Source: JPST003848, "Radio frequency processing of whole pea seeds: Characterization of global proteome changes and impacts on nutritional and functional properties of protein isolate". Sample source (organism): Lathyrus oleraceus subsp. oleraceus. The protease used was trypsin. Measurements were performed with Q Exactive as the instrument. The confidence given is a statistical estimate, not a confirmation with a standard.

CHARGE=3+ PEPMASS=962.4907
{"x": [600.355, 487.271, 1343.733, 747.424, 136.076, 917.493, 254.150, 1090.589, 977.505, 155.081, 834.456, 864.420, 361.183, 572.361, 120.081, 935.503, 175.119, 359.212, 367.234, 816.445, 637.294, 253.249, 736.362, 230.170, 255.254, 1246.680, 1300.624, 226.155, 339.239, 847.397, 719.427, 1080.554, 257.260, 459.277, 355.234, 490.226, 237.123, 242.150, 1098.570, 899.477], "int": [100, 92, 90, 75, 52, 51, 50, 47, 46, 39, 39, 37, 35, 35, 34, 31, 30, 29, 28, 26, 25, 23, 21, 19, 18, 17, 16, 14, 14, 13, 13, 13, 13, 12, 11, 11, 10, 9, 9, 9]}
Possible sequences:
1. [TMT6plex]-EQIFSTYSDNQPGVLIQVFEGER (0.99)
PTMs: a TMT 6/10/11-plex tag on the N-terminus; Calculated monoisotopic mass: 2884.4446 Da; Error: +2.0 ppm; Explained intensity: 92%; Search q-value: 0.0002
Marked peaks: 120.081 [Imm-F]; 136.076 [Imm-Y]; 155.081 [internal-PG]; 175.119 [y(1)]; 230.170 [cleaved tag]; 242.150 [internal-QI]; 254.150 [internal-PGV]; 355.234 [internal-LIQ]; 359.212 [b(1)]; 361.183 [y(3)]; 367.234 [internal-PGVL]; 459.277 [a(2)]; 487.271 [b(2)]; 490.226 [y(4)]; 572.361 [a(3)]; 600.355 [b(3)]; 637.294 [y(5)]; 719.427 [a(4)]; 736.362 [y(6)]; 747.424 [b(4)]; 816.445 [b(5)-H2O]; 834.456 [b(5)]; 847.397 [y(7)-NH3]; 864.420 [y(7)]; 917.493 [b(6)-H2O]; 935.503 [b(6)]; 977.505 [y(8)]; 1080.554 [b(7)-H2O]; 1090.589 [y(9)]; 1098.570 [b(7)]; 1246.680 [y(11)]; 1300.624 [b(9)]; 1343.733 [y(12)]